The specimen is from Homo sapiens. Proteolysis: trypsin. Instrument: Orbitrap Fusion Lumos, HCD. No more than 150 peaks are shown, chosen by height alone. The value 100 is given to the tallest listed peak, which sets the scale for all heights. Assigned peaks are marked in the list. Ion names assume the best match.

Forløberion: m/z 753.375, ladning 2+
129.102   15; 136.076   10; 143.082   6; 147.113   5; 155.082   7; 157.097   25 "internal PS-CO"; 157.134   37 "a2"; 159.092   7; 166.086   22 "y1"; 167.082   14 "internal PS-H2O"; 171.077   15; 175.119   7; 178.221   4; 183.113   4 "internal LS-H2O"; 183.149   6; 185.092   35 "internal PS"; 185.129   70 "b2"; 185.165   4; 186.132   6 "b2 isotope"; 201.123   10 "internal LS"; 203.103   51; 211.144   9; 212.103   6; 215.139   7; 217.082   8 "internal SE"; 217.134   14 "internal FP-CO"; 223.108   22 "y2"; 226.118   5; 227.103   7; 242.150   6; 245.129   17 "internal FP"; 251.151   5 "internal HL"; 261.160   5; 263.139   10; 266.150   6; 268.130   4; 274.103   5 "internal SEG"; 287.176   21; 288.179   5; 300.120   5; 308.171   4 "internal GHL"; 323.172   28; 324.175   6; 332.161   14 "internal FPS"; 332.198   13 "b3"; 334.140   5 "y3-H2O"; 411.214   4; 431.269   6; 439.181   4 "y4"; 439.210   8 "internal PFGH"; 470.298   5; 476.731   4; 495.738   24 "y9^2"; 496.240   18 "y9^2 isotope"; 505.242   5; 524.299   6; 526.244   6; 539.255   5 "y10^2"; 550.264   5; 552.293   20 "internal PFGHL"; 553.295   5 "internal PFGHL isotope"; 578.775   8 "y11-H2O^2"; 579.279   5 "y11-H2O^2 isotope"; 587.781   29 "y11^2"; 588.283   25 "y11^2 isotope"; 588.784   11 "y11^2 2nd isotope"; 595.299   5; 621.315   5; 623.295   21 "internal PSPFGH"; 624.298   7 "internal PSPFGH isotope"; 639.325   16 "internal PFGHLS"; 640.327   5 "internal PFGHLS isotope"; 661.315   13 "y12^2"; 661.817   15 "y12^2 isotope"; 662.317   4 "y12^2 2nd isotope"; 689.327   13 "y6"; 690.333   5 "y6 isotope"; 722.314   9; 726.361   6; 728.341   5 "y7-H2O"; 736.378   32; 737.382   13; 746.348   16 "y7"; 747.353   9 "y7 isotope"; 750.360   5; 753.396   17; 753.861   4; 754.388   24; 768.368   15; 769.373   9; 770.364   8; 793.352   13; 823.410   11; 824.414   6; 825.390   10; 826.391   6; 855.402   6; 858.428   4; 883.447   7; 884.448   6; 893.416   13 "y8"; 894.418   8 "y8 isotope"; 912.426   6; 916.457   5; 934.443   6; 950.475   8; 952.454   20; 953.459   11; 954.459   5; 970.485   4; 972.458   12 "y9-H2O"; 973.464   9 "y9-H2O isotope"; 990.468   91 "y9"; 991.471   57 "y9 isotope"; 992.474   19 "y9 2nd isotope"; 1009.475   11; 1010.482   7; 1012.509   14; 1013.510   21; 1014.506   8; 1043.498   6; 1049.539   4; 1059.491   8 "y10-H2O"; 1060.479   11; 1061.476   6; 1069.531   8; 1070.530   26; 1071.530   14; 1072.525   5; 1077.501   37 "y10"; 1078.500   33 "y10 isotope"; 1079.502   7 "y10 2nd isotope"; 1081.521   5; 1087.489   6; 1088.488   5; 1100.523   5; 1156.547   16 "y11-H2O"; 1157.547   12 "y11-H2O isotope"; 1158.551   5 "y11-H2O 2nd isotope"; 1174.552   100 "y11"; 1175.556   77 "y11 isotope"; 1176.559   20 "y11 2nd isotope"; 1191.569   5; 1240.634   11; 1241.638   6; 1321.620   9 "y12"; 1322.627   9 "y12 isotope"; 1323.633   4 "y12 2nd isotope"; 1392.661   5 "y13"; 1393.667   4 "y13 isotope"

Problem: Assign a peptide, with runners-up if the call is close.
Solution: LAFPSPFGHLSEGF 0.99